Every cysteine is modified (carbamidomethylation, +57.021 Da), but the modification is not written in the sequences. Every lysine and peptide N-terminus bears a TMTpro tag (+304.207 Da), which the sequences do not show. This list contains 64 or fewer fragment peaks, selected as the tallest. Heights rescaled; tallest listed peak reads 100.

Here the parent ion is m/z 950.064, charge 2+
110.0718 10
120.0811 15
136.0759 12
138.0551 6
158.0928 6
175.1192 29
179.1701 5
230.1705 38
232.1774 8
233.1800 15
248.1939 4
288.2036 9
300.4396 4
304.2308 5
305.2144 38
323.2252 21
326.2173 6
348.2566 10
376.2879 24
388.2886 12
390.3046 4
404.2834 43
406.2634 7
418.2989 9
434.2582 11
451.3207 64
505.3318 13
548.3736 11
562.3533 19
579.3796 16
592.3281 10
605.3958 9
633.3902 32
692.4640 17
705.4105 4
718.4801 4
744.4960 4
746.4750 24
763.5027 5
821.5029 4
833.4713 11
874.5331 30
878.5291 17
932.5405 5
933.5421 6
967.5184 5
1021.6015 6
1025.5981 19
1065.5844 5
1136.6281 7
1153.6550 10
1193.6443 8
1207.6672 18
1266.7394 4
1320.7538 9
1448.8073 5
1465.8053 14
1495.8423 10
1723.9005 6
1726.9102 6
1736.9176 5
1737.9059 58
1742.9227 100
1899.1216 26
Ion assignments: 451.3207 is y1 +K; 579.3796 is y2 +Q; 692.4640 is y3 +L; 821.5029 is y4 +E; 878.5291 is y5 +G; 1025.5981 is y6 +F; 1153.6550 is y7 +Q; 1266.7394 is y8 +L; 1495.8423 is y11 +TGA; 404.2834 is b1 +V; 505.3318 is b2 +T; 562.3533 is b3 +G; 633.3902 is b4 +A; 746.4750 is b5 +L; 874.5331 is b6 +Q; 1021.6015 is b7 +F; 1207.6672 is b9 +GE; 1320.7538 is b10 +L; 1448.8073 is b11 +Q; 1136.6281 is y7-NH3; 376.2879 is a1; 605.3958 is a4; 718.4801 is a5; 1899.1216 is prec; 120.0811 is F immonium; 305.2144 is whole tag
Proposed peptide: VTGALQFGELQK
Confidence in the match: 0.99
Modifications: only the fixed ones
Chemical formula: C74[13C]14H145N17[15N]4O24
Calculated monoisotopic mass: 1898.1122 Da
Backbone bonds with an ion: 11 of 11
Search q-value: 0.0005
From protein: Chondroitin sulfate proteoglycan 4 (CSPG4, Q6UVK1)
Residues: 703-714
Measured neutral mass: 1898.113 Da
Order taken from the database: none

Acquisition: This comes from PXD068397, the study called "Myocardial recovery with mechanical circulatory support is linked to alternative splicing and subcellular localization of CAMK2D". The biological source of the sample is Homo sapiens. The digest was prepared with trypsin. Instrument of acquisition: Q Exactive HF-X. Charge deconvolution was applied to those fragments whose charge was readable.